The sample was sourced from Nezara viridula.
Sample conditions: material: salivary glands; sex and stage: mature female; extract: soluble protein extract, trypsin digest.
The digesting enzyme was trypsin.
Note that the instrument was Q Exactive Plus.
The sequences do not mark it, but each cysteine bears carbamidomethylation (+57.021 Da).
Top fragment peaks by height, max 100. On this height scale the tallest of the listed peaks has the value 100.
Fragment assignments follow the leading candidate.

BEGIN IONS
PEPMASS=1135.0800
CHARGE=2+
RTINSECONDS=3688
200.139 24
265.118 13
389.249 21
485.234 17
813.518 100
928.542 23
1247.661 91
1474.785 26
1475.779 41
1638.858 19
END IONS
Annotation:
m/z 389.249: y3 +LTR
m/z 813.518: y7
m/z 928.542: y8 +D
m/z 1247.661: y11 +DGF
m/z 1474.785: y13 +NI
m/z 485.234: b4
m/z 200.139: a2
m/z 1475.779: y13 isotope
Interpretation: NIQEFYNIDGFDPTLLLTR
Confidence in the match: probable, 90%
Not ruled out: none
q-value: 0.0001; Protein's organism: Nezara viridula; Neutral mass: 2268.145 Da; Residues whose order the peaks leave open: N1-E4, F5-Y6, N7-I8, D9-F11, P13-L16, L17-R19